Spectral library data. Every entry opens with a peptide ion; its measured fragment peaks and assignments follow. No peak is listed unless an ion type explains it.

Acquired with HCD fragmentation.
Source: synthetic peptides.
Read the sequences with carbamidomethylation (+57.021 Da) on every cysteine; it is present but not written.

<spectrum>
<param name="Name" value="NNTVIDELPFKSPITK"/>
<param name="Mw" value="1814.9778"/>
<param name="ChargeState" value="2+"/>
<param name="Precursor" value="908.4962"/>
<MZ>120.081 129.102 130.086 147.113 173.129 183.149 201.099 201.123 211.144 212.066 216.098 217.133 229.093 229.117 230.150 245.076 245.128 248.160 297.155 302.146 312.130 315.167 330.140 358.161 373.224 399.223 401.214 411.198 412.186 429.209 457.230 458.297 460.257 471.244 524.279 527.318 542.295 545.330 580.344 673.422 694.398 743.930 769.341 786.367 794.453 820.492 851.472 882.425 899.984 917.545 1030.630 1141.657 1159.672 1256.688 1274.699 1369.775 1387.781 1486.852 1568.840 1587.894</MZ>
<rel_int>3 9 3 7 3 3 3 7 4 12 4 3 57 3 5 2 6 23 3 5 69 3 38 9 27 2 3 57 10 22 3 38 6 2 3 5 6 28 3 10 7 5 9 5 8 5 4 7 13 100 23 5 17 5 42 5 51 13 4 5</rel_int>
<ann>"imm. F" "y1-H2O" "y1-NH3" "y1" "internal-TV-CO" "internal-LP-CO" "a2" "internal-TV" "internal-LP" "b2-NH3" "internal-NT" "internal-PF-CO" "b2" "internal-ID" "y2-H2O" "internal-DE" "internal-PF" "y2" "internal-NTV-H2O" "a3" "b3-H2O" "internal-NTV" "b3" "internal-IDE" "internal-PFK" "internal-SPIT" "a4" "b4-H2O" "b4-NH3" "b4" "internal-VIDE" "y4" "internal-PFKS" "internal-IDEL" "b5-H2O" "y5-H2O" "b5" "y5" "y10²⁺" "y6" "y12²⁺" "y13²⁺" "b7-NH3" "b7" "y14²⁺" "y7" "y15²⁺" "b8-NH3" "precursor-NH3²⁺" "y8" "y9" "y10-H2O" "y10" "y11-H2O" "y11" "y12-H2O" "y12" "y13" "b14" "y14"</ann>
</spectrum>
Est. probability: 99%

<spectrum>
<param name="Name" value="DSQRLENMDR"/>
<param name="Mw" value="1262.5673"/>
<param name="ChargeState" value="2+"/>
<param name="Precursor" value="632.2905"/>
<MZ>101.070 102.054 104.052 112.087 158.091 175.070 175.119 273.119 290.146 421.186 487.223 518.203 535.228 574.778 623.283 623.784 664.273 729.349 843.395 916.436 946.438 974.437 1089.463</MZ>
<rel_int>12 4 9 7 13 10 100 12 8 8 10 7 25 79 12 18 18 10 16 12 7 22 36</rel_int>
<ann>"imm. Q" "imm. E" "imm. M" "imm. R-NH3" "y1-NH3" "a2" "y1" "y2-NH3" "y2" "y3" "b4" "y4-NH3" "y4" "y9²⁺" "precursor-H2O²⁺" "precursor-NH3²⁺" "y5" "b6" "b7" "y7-NH3" "a8" "b8" "b9"</ann>
</spectrum>
Est. probability: 99%